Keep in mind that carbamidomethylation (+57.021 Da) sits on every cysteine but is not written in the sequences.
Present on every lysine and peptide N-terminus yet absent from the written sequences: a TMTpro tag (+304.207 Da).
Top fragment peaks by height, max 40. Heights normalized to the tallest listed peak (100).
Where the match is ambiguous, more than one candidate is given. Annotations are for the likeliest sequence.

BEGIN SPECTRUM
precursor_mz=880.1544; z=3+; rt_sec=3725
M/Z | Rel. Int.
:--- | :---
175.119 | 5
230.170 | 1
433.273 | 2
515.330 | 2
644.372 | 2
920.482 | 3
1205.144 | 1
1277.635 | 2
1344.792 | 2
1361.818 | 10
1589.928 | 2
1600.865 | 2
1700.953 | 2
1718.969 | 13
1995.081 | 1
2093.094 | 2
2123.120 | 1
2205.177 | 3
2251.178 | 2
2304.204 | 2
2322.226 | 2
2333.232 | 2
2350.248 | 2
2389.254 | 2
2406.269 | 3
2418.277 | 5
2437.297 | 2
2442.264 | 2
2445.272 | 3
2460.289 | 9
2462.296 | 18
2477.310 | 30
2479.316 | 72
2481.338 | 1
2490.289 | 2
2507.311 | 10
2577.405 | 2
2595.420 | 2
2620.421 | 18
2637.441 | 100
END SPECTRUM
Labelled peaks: y1 +R = 175.119, y4 +QVL = 515.330, y5 +E = 644.372, y8 +RKE = 1361.818, y10 +LD = 1589.928, y11 +E = 1718.969, y14 +MQD = 2093.094, b1 +Q = 433.273, b5 = 920.482, b8 +ELD = 1277.635, b11 +RKE = 1995.081, y8-NH3 = 1344.792, y11-H2O = 1700.953, b14-H2O = 2333.232
Hits:
1) QLMQDELDRKEEQVLR, probability 90%
Theoretical neutral mass: 2637.4405 Da; Matched intensity: 14%; Backbone bonds with an ion: 8 of 15; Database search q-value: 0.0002; Protein match: Unconventional myosin-Va (Myo5a, Q9QYF3); Protein positions: 1170-1185; Protein's organism: Rattus norvegicus; Order not fixed by the main ion series: M3-D5, L7-D8, R9-E11, Q13-L15

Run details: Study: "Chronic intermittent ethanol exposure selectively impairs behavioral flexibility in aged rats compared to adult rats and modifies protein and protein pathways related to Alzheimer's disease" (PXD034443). Origin (species): Rattus norvegicus. Experimental condition: material: hippocampus; time: aged (70 weeks old at start); tmt mix: ethanol gavage and water gavage rats; fraction: 21. The digesting enzyme was trypsin. Analysis was carried out on Q Exactive HF.